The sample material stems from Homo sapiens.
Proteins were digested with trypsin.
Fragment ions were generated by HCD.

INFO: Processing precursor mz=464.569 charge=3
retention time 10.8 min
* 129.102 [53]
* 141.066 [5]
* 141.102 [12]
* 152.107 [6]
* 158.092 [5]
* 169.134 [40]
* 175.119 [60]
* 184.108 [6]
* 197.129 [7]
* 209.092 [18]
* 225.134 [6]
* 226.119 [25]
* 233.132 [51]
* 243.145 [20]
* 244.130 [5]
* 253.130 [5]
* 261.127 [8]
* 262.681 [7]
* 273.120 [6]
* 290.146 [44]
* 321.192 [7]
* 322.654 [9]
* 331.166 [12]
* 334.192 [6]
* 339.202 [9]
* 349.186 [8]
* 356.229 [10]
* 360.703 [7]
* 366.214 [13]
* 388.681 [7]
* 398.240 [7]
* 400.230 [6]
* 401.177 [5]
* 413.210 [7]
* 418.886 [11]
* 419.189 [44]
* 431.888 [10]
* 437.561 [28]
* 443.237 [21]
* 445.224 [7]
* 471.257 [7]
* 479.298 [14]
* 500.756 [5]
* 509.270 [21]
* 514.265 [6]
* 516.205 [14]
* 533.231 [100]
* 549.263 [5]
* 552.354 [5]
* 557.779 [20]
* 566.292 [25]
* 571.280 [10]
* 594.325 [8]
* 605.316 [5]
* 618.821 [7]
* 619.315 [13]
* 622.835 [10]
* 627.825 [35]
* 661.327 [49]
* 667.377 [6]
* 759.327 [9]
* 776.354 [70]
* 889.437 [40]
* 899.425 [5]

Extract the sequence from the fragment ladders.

The neutral mass calculated from the precursor m/z 464.569 and charge 3+ is 1390.685 Da.

From a start of water plus a proton (19.018), the y ions read from the C-terminal end:
y1 175.119: +156.101 = R
y2 290.146: +115.027 = D
y3 419.189: +129.043 = E
y4 533.231: +114.042 = N
y5 661.327: +128.096 = K
y6 776.354: +115.027 = D
y7 889.437: +113.083 = L/I
From the end of the y ladder to the whole peptide (MH+): 502.26 = an open gap

Combined: (502.26 Da)LDKNEDR. These steps give only the mass of each gap. I and L are not distinguished.

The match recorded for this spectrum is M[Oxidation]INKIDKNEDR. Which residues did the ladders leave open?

502.26: M[Oxidation]INK, 502.257 by calculation
Total: 1390.687 Da calculated, 1390.685 Da from the precursor.

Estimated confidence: confident
Marked peaks: 533.231: y4; 776.354: y6; 175.119: y1; 233.132: a2; 661.327: y5; 290.146: y2; 419.189: y3; 889.437: y7; 566.292: y9++; 443.237: parent-CH4SO+++; 509.270: y8++; 557.779: y9-NH3++; 243.145: internal-NK; 516.205: y4-NH3; 331.166: y5++; 622.835: y10++; 356.229: internal-INK; 759.327: y6-NH3; 322.654: y5-NH3++; 261.127: b2; 388.681: y6++; 471.257: internal-NKID; 197.129: b2-CH4SO; 445.224: y7++; 273.120: y2-NH3; 667.377: b6-CH4SO; 552.354: b5-CH4SO; 244.130: internal-DK; 401.177: y3-H2O; 158.092: y1-NH3; 500.756: y8-NH3++